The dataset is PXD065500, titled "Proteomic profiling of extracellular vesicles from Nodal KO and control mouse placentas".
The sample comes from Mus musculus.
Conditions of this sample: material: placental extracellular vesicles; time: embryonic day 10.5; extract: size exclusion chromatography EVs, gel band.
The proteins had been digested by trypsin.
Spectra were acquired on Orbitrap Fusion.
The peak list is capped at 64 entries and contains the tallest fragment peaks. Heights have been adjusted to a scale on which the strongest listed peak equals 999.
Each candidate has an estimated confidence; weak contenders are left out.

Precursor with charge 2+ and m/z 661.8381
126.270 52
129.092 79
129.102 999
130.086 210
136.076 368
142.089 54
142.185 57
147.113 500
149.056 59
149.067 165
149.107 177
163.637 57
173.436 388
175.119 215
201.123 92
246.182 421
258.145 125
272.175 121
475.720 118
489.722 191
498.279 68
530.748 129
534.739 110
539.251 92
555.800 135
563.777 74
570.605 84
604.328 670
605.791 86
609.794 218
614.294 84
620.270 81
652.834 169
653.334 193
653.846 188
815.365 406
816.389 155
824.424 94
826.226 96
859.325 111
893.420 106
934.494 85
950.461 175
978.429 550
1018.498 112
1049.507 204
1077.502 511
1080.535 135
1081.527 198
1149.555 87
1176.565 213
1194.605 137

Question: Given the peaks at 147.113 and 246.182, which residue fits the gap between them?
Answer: Delta = 99.069; match: valine (V) (residue mass 99.068).

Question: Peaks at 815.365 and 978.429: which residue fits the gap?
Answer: Difference 163.064, in line with tyrosine (Y) (residue mass 163.063).

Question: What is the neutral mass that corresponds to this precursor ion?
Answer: The calculation (m/z − 1.00728) × 2 returns 1321.662 Da.

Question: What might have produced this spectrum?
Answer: DIRNDSNYVVK - high, 99%

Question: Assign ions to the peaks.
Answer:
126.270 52 ?
129.092 79 ?
129.102 999 y1-H2O
130.086 210 y1-NH3
136.076 368 immonium Y
142.089 54 ?
142.185 57 ?
147.113 500 y1
149.056 59 ?
149.067 165 ?
149.107 177 ?
163.637 57 ?
173.436 388 ?
175.119 215 ?
201.123 92 a2
246.182 421 y2
258.145 125 ?
272.175 121 ?
475.720 118 ?
489.722 191 b8++
498.279 68 ?
530.748 129 b9-NH3++
534.739 110 ?
539.251 92 b9++
555.800 135 ?
563.777 74 ?
570.605 84 ?
604.328 670 y10++
605.791 86 ?
609.794 218 ?
614.294 84 b5
620.270 81 ?
652.834 169 prec-H2O++
653.334 193 prec-NH3++
653.846 188 prec-NH3++ isotope
815.365 406 b7
816.389 155 ?
824.424 94 y7
826.226 96 ?
859.325 111 ?
893.420 106 ?
934.494 85 ?
950.461 175 ?
978.429 550 b8
1018.498 112 ?
1049.507 204 a9
1077.502 511 b9
1080.535 135 ?
1081.527 198 ?
1149.555 87 ?
1176.565 213 b10
1194.605 137 ?

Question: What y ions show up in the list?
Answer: y1, y2, y7 and y10.

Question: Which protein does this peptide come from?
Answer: Mast/stem cell growth factor receptor Kit (Kit, P05532), residues 818 to 828.